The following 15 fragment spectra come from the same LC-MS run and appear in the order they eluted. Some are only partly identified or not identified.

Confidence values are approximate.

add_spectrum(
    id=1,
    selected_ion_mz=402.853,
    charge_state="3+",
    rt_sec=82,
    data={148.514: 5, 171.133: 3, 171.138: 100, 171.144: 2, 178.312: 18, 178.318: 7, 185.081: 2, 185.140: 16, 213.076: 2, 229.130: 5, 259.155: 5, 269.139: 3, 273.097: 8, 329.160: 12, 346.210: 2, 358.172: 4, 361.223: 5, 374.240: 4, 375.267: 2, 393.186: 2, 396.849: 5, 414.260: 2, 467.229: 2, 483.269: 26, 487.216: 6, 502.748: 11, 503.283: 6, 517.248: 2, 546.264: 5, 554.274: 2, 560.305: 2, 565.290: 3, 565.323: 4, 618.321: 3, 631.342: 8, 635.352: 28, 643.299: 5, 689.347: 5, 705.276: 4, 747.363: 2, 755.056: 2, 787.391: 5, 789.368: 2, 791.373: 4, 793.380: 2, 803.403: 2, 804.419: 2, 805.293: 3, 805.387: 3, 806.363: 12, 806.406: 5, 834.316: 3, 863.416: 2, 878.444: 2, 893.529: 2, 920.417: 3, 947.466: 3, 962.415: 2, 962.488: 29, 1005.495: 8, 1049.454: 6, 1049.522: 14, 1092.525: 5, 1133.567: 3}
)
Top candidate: EVKEQC[Carbamidomethyl]EER (confidence 0.90)
Monoisotopic mass: 1205.5347 Da
Annotated peaks: c3 = 374.240, prec-H2O+++ = 396.849, c4 = 503.283, c5 = 631.342, z5 = 705.276, c6 = 791.373, z6 = 834.316, c7 = 920.417, z7 = 962.415, c8 = 1049.454

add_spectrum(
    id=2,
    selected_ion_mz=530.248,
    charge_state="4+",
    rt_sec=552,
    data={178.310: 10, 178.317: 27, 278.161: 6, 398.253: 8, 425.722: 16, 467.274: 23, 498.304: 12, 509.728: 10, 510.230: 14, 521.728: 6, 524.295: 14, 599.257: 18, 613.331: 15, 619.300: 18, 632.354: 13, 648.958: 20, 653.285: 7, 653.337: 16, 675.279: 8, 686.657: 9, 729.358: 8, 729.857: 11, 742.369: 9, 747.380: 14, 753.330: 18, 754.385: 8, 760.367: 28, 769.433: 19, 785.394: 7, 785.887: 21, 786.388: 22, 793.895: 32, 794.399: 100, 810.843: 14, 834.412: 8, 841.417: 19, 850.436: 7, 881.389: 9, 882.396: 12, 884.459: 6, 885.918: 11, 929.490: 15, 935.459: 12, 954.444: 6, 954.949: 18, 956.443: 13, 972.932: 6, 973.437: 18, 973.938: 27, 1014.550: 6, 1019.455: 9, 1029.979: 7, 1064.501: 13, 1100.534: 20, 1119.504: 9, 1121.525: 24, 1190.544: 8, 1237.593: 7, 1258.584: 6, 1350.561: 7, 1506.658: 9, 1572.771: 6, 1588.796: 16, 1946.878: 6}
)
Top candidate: unidentified

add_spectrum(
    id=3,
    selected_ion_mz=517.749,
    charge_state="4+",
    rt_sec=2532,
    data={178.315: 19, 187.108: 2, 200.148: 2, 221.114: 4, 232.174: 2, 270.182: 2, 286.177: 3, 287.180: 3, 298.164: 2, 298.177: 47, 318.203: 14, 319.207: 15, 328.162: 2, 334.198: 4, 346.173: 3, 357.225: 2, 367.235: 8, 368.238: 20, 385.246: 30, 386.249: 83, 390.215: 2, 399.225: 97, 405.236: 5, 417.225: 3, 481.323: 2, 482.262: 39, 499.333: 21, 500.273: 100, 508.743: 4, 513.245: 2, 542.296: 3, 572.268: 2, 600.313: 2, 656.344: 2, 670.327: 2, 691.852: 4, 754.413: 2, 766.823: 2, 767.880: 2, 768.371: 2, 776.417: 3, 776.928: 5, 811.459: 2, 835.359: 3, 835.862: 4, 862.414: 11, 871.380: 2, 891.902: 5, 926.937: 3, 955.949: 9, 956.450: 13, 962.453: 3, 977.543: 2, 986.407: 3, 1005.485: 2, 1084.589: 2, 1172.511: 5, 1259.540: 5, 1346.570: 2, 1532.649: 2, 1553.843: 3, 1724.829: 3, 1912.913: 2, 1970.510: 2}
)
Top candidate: QAEEPDSPDSVSSWHLKR (confidence 0.90)
Monoisotopic mass: 2066.9657 Da
Annotated peaks: c3 = 346.173, prec-H2O++++ = 513.245, z9++ = 542.296, c5 = 572.268, y11++ = 656.344, z12++ = 691.852, z6+H = 811.459, c15++ = 835.359, c15++ isotope = 835.862, z15++ = 862.414, c8 = 871.380, c16++ = 891.902, z16++ = 926.937, c17++ = 955.949, c17++ isotope = 956.450, z17++ = 962.453, c9 = 986.407, z9+H = 1084.589, c11 = 1172.511, c12 = 1259.540, c13 = 1346.570, c14 = 1532.649, z15+H = 1724.829

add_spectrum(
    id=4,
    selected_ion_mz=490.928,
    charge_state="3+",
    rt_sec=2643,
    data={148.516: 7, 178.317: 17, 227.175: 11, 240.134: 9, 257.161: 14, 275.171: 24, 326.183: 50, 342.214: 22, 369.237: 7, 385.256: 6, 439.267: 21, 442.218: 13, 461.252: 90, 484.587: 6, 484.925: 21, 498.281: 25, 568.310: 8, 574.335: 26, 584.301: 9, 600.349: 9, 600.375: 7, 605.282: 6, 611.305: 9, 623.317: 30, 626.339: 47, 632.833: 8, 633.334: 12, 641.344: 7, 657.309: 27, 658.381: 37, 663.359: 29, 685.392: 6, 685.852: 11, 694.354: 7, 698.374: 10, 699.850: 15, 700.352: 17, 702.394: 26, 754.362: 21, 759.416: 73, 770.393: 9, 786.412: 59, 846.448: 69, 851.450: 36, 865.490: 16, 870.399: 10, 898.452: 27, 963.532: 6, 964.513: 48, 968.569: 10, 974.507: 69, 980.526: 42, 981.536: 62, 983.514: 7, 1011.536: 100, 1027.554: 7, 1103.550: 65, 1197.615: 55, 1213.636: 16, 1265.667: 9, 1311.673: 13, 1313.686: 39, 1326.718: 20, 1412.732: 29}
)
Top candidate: EKKFSVEVHDPR (confidence 0.90)
Monoisotopic mass: 1469.7627 Da
Annotated peaks: b2-H2O = 240.134, z2+H = 257.161, c2 = 275.171, prec-H2O+++ = 484.925, z11++ = 663.359, z10 = 1197.615, y10 = 1213.636, c11 = 1313.686, z11+H = 1326.718

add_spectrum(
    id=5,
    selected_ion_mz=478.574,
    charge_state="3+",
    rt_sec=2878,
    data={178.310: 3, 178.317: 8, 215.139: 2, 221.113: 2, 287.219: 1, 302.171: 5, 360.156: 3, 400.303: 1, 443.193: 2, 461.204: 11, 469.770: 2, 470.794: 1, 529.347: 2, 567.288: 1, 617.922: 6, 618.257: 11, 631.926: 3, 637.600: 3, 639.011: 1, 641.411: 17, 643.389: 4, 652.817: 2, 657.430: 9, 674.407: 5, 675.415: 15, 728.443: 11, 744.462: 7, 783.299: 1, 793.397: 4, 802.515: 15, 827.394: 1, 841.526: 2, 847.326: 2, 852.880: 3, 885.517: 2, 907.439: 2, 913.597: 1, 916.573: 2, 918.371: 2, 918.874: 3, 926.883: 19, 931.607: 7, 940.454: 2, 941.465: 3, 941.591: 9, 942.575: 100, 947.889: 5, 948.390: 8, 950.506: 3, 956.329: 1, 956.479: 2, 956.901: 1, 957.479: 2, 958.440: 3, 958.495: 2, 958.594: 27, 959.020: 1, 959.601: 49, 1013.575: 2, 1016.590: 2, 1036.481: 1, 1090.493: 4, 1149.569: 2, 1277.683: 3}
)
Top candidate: [Gln->pyro-Glu]-QC[Carbamidomethyl]MHPLSVHLTK (confidence 0.60)
Annotated peaks: c11++ = 652.817, y9-H2O = 1013.575, z9+H = 1016.590, c9 = 1090.493

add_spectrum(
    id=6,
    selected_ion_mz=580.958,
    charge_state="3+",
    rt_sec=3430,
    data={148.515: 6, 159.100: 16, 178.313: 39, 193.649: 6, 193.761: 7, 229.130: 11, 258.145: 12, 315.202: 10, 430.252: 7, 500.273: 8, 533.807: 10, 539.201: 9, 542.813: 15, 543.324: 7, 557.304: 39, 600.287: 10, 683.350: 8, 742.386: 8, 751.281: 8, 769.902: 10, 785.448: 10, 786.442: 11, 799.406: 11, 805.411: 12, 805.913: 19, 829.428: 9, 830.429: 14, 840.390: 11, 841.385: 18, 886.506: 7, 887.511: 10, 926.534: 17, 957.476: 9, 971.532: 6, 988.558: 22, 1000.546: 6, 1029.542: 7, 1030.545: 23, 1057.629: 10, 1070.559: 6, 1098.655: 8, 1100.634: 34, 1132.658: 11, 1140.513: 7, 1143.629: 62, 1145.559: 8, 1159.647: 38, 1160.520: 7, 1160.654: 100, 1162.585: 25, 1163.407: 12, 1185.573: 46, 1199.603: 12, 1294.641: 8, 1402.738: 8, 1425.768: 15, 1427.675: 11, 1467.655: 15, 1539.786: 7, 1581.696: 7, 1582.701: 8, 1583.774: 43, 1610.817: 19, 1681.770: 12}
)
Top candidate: DFPAMVQELHQGGRR (confidence 0.90)
Monoisotopic mass: 1739.8526 Da
Annotated peaks: z1 = 159.100, z2 = 315.202, z4+H = 430.252, z5 = 557.304, z12++ = 683.350, z14++ = 805.411, z14++ isotope = 805.913, c10 = 1185.573, c13 = 1427.675, c14 = 1583.774, z14+H = 1610.817

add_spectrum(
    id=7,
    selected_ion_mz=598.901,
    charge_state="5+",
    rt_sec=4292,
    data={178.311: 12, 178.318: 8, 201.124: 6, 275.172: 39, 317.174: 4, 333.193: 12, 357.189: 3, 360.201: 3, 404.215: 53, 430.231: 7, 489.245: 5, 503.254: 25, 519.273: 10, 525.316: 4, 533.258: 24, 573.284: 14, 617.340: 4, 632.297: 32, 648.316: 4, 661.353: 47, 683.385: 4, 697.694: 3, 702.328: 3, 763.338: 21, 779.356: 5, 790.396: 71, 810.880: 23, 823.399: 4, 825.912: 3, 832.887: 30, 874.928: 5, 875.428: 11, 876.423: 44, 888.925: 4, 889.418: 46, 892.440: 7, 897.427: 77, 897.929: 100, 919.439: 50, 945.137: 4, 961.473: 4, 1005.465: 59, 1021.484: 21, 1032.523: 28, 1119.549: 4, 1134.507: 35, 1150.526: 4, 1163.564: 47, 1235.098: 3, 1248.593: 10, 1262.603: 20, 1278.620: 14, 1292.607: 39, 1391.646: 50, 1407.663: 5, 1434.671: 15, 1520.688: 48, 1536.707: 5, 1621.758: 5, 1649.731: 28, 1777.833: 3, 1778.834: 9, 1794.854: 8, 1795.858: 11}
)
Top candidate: LIGHSSAEC[Carbamidomethyl]ILSGNAAHWSTKPPIC[Carbamidomethyl]QR (confidence 0.60)
Annotated peaks: c5 = 525.316, c7 = 683.385, c26+++ = 945.137, c18++ = 961.473

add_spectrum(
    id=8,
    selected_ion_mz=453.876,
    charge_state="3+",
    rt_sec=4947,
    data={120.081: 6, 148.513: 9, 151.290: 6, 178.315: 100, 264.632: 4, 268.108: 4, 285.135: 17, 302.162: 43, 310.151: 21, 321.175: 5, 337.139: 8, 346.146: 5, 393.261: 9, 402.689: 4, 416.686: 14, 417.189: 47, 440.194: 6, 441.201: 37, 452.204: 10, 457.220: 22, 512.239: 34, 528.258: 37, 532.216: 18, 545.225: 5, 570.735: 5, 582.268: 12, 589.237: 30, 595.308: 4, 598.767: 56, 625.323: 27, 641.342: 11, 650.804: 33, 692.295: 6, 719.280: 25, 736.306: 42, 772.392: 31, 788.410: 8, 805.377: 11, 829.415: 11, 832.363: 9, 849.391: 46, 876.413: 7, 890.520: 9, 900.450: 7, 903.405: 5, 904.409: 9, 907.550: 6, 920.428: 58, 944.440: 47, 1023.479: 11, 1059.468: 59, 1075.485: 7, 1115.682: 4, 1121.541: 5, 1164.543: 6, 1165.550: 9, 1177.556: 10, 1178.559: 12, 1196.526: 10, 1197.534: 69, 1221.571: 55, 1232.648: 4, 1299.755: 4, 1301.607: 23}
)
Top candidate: no confident match

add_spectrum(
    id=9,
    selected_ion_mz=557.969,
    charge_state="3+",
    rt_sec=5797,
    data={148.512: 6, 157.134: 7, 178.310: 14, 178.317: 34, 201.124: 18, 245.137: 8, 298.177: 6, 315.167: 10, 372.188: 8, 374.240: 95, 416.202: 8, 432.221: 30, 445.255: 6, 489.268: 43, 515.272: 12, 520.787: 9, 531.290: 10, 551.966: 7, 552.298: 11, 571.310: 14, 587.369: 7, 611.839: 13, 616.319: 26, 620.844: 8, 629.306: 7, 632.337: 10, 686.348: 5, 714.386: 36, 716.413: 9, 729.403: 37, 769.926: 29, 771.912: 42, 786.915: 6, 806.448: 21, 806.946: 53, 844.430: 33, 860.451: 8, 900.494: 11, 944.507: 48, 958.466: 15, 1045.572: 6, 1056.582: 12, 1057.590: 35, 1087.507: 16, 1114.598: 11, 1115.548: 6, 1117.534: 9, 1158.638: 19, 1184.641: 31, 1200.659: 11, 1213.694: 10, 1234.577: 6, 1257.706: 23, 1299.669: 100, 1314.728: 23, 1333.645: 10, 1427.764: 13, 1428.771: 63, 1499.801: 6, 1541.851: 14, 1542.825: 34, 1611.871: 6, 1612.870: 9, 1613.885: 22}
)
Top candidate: no reliable match

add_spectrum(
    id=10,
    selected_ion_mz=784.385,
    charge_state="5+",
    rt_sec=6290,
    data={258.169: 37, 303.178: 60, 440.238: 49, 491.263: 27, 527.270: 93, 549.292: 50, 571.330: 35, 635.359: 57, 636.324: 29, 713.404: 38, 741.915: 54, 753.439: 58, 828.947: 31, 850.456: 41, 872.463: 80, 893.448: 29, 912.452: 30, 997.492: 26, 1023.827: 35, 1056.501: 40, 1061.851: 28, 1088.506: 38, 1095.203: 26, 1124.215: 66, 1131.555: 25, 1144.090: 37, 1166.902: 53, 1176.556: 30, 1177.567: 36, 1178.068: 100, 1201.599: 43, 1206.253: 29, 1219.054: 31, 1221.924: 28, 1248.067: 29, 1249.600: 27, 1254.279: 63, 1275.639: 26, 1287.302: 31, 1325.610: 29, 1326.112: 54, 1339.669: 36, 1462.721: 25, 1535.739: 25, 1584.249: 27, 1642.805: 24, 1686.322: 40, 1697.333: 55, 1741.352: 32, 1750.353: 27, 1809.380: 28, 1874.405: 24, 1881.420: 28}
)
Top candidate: REHSLIKPYQGVGSSSM[Oxidation]PLWDFQGSTM[Oxidation]LTSQYVR (confidence 0.98)
Monoisotopic mass: 3916.8876 Da
Annotated peaks: z2 = 258.169, c2 = 303.178, c3 = 440.238, c4 = 527.270, z4 = 549.292, c9++ = 571.330, c10++ = 635.359, z5 = 636.324, c12++ = 713.404, c13++ = 741.915, c6 = 753.439, c15++ = 828.947, z7 = 850.456, c16++ = 872.463, z8 = 997.492, c27+++ = 1023.827, z18++ = 1088.506, c29+++ = 1095.203, c30+++ = 1124.215, z30+++ = 1131.555, c20++ = 1144.090, c31+++ = 1166.902, y10 = 1201.599, z32+++ = 1206.253, z21++ = 1219.054, c33+++ = 1254.279, z24++ = 1325.610, z24++ isotope = 1326.112, y33++ = 1881.420

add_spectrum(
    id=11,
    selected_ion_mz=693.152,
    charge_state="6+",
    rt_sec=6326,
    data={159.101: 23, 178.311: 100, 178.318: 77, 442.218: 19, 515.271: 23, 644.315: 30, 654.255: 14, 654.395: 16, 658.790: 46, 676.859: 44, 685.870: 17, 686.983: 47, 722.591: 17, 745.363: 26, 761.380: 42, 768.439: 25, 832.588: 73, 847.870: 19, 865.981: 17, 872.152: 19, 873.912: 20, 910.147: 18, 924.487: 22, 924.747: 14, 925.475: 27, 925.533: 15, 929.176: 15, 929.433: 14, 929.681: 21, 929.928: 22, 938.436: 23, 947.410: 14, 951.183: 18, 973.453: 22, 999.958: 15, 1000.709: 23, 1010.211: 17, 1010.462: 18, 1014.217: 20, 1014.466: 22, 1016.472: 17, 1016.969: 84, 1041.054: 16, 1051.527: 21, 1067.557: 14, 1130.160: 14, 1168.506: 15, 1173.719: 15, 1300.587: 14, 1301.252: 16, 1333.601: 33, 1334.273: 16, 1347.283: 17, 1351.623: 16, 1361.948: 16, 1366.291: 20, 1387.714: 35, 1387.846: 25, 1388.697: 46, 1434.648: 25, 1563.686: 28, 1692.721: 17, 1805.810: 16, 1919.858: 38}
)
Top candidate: unidentified

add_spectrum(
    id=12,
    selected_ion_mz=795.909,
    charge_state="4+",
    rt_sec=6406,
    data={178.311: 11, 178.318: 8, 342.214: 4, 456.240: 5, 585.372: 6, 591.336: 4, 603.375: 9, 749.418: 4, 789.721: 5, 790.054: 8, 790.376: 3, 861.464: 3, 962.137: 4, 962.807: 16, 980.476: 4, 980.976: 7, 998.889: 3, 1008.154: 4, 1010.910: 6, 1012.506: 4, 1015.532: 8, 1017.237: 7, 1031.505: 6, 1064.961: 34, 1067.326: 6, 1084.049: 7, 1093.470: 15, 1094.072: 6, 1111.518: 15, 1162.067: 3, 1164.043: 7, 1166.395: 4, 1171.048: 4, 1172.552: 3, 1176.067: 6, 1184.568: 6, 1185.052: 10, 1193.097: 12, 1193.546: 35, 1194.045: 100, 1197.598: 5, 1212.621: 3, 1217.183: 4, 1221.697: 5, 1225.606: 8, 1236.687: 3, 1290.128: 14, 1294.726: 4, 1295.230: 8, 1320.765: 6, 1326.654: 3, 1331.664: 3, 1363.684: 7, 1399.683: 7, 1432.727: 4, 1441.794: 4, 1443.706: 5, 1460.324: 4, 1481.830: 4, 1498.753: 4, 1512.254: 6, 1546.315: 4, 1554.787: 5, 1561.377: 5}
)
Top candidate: VAMHLVC[Carbamidomethyl]PSRYEAAVPDPREPGEFALLR (confidence 0.90)
Monoisotopic mass: 3179.6008 Da
Annotated peaks: c4 = 456.240, z5 = 603.375, z16++ = 861.464, c9 = 1012.506, z9 = 1015.532, c19++ = 1084.049, c22++ = 1225.606, c23++ = 1290.128, c11 = 1331.664, c24++ = 1363.684, b12 = 1443.706, c27++ = 1512.254

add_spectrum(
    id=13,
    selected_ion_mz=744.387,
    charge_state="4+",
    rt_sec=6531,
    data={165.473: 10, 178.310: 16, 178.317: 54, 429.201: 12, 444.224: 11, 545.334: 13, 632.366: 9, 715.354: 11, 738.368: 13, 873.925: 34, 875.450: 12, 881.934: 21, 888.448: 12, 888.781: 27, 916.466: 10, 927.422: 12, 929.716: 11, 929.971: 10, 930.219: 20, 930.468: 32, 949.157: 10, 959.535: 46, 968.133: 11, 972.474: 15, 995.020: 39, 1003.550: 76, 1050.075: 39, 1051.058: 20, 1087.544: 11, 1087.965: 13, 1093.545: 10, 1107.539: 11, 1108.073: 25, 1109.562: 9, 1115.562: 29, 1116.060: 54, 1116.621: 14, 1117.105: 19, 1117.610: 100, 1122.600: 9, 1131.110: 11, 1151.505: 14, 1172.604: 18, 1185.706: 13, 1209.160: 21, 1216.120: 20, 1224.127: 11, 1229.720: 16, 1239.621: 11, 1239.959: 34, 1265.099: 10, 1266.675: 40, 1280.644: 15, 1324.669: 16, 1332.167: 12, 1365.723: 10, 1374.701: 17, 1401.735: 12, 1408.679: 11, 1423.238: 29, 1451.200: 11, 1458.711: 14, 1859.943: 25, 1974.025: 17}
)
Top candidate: LVVSESENKLITPFELTVEDRDTPDK (confidence 0.99)
Monoisotopic mass: 2973.5183 Da
Annotated peaks: z4 = 444.224, c5 = 545.334, c6 = 632.366, z6 = 715.354, z15++ = 873.925, c8 = 875.450, y15++ = 881.934, y23+++ = 888.448, y23+++ isotope = 888.781, y16-NH3++ = 929.971, z16++ = 930.468, c25+++ = 949.157, c17++ = 959.535, y17++ = 995.020, c9 = 1003.550, z18++ = 1051.058, z19++ = 1108.073, b20++ = 1122.600, c20++ = 1131.110, z20++ = 1172.604, c21++ = 1209.160, z21++ = 1216.120, y21++ = 1224.127, c11 = 1229.720, c22++ = 1266.675, z22++ = 1280.644, y23++ = 1332.167, c24++ = 1365.723, c25++ = 1423.238, z16 = 1859.943, z17+H = 1974.025

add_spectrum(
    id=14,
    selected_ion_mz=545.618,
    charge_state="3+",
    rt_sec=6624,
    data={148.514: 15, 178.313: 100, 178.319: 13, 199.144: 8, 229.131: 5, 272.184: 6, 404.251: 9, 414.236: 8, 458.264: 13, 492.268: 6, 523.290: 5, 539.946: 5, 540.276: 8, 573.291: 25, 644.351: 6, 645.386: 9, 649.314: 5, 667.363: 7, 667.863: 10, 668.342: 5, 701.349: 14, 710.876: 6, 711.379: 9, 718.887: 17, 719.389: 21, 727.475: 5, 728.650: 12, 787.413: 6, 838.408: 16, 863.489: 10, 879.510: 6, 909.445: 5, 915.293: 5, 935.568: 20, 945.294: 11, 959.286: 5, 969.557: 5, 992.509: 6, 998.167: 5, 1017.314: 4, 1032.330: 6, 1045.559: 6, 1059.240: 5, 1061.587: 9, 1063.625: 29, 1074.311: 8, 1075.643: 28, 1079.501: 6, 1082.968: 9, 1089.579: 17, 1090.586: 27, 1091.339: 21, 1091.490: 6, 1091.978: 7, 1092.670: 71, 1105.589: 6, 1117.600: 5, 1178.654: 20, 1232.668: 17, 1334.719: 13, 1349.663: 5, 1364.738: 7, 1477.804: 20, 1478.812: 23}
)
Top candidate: WLSMNVLMLDEKR (confidence 0.40)
Annotated peaks: prec-NH3+++ = 539.946, prec-NH3+++ isotope = 540.276, z5 = 644.351, c5 = 649.314, y11++ = 668.342, c8 = 992.509, c9 = 1105.589, y9 = 1117.600, c11 = 1349.663

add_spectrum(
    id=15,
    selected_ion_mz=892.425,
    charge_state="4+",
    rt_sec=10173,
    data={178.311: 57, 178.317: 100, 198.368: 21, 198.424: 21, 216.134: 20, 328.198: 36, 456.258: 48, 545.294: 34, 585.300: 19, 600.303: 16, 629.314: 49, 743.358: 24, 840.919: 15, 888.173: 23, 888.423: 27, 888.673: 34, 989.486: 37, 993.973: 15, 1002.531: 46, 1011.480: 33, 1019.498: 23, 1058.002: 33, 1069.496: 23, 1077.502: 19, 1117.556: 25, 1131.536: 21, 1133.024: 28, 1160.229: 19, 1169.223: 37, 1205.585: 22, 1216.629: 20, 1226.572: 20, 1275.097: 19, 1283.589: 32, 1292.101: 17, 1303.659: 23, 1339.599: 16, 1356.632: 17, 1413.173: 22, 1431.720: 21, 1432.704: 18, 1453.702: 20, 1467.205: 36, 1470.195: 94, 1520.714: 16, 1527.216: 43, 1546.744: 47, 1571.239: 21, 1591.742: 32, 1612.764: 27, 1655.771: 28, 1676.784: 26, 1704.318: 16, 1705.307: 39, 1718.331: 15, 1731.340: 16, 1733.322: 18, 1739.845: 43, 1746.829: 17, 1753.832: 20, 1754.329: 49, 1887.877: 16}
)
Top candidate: TPEVTC[Carbamidomethyl]VVVDVSQDDPEVQFTWYINNEQVR (confidence 0.99)
Monoisotopic mass: 3565.6671 Da
Annotated peaks: c2 = 216.134, c5 = 545.294, z5 = 629.314, z6 = 743.358, z13++ = 840.919, prec-NH3++++ = 888.173, prec-NH3++++ isotope = 888.423, prec-NH3++++ 2nd isotope = 888.673, c9 = 1002.531, z16++ = 1011.480, z8 = 1019.498, c10 = 1117.556, z18++ = 1133.024, z9 = 1205.585, c11 = 1216.629, z21++ = 1283.589, c12 = 1303.659, c13 = 1431.720, z11 = 1453.702, c14 = 1546.744, z28++ = 1676.784, y29++ = 1733.322, c17 = 1887.877

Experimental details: Species: Homo sapiens. The sample: method: Orbitrap Fusion Lumos, trypsin digest, EThcD. Digest: trypsin. Note that fragmentation was by EThcD.